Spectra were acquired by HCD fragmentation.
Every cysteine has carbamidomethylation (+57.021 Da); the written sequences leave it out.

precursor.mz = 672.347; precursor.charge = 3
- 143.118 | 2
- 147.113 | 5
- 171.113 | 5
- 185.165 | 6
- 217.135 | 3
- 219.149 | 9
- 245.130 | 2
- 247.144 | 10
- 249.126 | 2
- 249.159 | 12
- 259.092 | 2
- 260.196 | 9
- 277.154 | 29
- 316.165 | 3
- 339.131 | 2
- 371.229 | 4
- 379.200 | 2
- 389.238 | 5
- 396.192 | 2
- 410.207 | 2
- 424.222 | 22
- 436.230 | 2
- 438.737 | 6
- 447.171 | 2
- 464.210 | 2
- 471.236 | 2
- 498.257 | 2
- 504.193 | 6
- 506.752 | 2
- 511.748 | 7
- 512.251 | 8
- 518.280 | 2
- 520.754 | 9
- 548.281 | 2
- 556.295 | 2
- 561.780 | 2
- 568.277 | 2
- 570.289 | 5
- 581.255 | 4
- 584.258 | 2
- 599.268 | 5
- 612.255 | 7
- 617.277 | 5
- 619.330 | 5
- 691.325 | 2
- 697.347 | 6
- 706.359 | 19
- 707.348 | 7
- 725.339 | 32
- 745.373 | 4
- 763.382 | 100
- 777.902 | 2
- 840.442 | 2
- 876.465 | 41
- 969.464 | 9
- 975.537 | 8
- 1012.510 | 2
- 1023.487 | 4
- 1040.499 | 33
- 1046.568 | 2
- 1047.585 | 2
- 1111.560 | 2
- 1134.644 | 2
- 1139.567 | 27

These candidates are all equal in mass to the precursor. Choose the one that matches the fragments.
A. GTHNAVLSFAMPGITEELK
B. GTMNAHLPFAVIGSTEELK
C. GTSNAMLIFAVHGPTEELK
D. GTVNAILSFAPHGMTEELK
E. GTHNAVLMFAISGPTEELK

B
Matching the b and y ions to the spectrum gives 5 for A, 18 for B, 5 for C, 5 for D and 5 for E.

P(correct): 99%
Matched peaks: 147.113 y1 +K, 260.196 y2 +L, 389.238 y3 +E, 518.280 y4 +E, 619.330 y5 +T, 706.359 y6 +S, 763.382 y7 +G, 876.465 y8 +I, 438.737 y8++, 975.537 y9 +V, 1046.568 y10 +A, 612.255 b6, 725.339 b7 +L, 969.464 b9 +PF, 1040.499 b10 +A, 520.754 b10++, 1139.567 b11 +V, 570.289 b11++, 371.229 y3-H2O, 745.373 y7-H2O, 511.748 b10-H2O++, 561.780 b11-NH3++, 584.258 a6, 697.347 a7, 143.118 AV-CO internal, 171.113 AV internal, 217.135 PF-CO internal, 245.130 PF internal, 259.092 EE internal, 316.165 PFA internal, 436.230 NAHL internal, 447.171 STEE internal, 512.251 b10-H2O++ M+1